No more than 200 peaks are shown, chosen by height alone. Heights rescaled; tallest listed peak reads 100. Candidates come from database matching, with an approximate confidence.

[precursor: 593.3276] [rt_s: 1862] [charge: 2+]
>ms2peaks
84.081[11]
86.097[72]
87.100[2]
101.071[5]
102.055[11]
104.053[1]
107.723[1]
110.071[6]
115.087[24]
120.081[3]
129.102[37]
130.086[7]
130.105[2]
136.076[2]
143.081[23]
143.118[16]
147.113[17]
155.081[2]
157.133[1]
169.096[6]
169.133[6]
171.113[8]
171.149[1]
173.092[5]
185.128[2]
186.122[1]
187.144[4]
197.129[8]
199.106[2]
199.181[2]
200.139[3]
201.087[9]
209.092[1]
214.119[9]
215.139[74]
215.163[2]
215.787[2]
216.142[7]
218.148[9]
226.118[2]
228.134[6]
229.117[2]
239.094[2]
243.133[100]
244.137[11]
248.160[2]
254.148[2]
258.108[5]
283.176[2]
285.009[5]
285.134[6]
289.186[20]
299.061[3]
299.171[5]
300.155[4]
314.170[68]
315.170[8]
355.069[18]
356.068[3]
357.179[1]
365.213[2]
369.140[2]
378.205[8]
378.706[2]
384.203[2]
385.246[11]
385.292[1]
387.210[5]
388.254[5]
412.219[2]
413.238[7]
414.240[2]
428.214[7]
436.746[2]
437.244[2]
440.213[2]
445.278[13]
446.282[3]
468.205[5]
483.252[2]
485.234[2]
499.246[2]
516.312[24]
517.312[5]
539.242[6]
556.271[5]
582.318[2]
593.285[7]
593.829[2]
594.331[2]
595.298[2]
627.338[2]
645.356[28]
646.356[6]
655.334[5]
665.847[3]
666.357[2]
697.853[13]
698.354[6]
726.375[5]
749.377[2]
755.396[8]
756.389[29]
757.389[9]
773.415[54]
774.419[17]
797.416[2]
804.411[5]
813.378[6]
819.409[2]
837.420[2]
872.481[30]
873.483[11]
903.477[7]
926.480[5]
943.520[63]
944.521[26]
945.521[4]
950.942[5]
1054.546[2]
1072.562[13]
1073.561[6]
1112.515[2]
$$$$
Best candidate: IEAVQEAGVAAK - secure, 99%
Elemental formula: C51H88N14O18; Monoisotopic mass: 1184.6401 Da; Precursor mass error: +0.5 ppm; Intensity explained: 76%; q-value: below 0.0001; From protein: Uncharacterized protein (A0A7M7IMA8); Position in protein: 335-346; Taxon: Nasonia vitripennis; Order not fixed by the main ion series: none
Peak identities: 147.11 is y1 | 218.15 is y2 | 289.19 is y3 | 388.25 is y4 | 445.28 is y5 | 516.31 is y6 | 645.36 is y7 | 773.42 is y8 | 387.21 is y8²⁺ | 872.48 is y9 | 436.75 is y9²⁺ | 943.52 is y10 | 1072.56 is y11 | 243.13 is b2 | 314.17 is b3 | 413.24 is b4 | 129.10 is y1-H2O | 130.09 is y1-NH3 | 200.14 is y2-H2O | 755.40 is y8-H2O | 756.39 is y8-NH3 | 378.21 is y8-H2O²⁺ | 1054.55 is y11-H2O | 215.14 is a2 | 385.25 is a4 | 143.12 is internal AV-CO | 171.11 is internal AV | 173.09 is internal EA-CO | 201.09 is internal EA | 228.13 is internal VQ | 258.11 is internal QE | 299.17 is internal AVQ | 300.16 is internal EAV | 357.18 is internal VQE | 428.21 is internal EAVQ | 84.08 is immonium K-NH3 | 86.10 is immonium L/I | 101.07 is immonium Q | 102.06 is immonium E | 87.10 is immonium L/I isotope | 130.11 is y1-H2O isotope | 216.14 is a2 isotope | 244.14 is b2 isotope | 378.71 is y8-H2O²⁺ isotope | 414.24 is b4 isotope | 437.24 is y9²⁺ isotope | 446.28 is y5 isotope | 517.31 is y6 isotope | 646.36 is y7 isotope | 757.39 is y8-NH3 isotope | 774.42 is y8 isotope | 873.48 is y9 isotope | 944.52 is y10 isotope | 945.52 is y10 2nd isotope | 1073.56 is y11 isotope
Likely also present: AAAATPGKEAVAM(ox)ETFAK (3+), giving 143.08 is b2 | 214.12 is b3 | 483.25 is b6 | 797.42 is b9 | 813.38 is y7

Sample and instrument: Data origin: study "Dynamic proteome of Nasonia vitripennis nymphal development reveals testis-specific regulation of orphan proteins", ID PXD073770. Material from Nasonia vitripennis was analysed. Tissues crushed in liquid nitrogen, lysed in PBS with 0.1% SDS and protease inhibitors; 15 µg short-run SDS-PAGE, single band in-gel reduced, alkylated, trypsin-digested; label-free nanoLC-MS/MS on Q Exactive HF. The proteins had been digested by trypsin. Measured on Q Exactive HF.